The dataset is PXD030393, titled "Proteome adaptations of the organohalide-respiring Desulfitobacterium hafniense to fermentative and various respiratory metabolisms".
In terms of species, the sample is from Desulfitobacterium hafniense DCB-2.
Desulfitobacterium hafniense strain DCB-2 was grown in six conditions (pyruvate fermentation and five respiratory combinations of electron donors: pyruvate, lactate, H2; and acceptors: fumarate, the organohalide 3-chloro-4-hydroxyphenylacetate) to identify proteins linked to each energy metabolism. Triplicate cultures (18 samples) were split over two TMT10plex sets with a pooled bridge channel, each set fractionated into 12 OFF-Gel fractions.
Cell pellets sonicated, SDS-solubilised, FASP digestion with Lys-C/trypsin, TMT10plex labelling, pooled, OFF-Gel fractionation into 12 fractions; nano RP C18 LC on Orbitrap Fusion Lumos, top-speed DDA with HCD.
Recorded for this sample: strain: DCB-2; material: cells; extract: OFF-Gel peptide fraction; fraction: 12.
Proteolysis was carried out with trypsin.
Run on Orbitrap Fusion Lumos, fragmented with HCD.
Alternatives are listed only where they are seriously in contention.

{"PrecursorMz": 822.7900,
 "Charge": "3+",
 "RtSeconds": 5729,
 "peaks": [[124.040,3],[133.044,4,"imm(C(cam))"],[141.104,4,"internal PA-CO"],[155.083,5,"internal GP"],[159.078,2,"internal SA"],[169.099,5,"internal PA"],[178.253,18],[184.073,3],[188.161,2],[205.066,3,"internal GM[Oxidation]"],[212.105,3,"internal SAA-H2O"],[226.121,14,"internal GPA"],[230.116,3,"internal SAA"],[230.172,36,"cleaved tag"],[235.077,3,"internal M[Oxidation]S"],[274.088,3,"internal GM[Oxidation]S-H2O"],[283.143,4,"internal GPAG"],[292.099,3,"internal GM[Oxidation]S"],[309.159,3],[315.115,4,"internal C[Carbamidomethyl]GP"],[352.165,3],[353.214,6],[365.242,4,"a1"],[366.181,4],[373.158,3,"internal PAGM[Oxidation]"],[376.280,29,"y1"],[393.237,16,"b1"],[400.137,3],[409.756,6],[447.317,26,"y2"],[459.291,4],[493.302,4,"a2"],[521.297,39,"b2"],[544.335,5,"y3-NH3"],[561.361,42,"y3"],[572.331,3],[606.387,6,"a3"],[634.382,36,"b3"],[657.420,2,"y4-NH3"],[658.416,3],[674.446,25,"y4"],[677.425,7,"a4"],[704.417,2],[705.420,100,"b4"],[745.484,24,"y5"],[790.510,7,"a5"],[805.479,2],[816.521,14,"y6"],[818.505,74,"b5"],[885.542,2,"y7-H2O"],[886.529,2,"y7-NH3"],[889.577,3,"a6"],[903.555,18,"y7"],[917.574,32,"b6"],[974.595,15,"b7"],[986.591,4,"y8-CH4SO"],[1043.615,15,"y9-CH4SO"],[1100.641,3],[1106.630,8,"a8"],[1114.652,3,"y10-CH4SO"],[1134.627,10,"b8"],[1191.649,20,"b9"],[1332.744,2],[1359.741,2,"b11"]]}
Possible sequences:
* [TMT6plex]-YQLAIVGC[Carbamidomethyl]GPAGM[Oxidation]SAALNAK[TMT6plex] 99%
Modifications: a TMT 6/10/11-plex tag on the N-terminus, carbamidomethylation on C8, oxidation on M13 and a TMT 6/10/11-plex tag on K20; Share of listed intensity explained: 91%; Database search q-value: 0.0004; Protein match: Thioredoxin-disulfide reductase (Dhaf_2475, B8FU89); Neutral mass: 2465.348 Da; Order taken from the database: P10-A11, G12-M13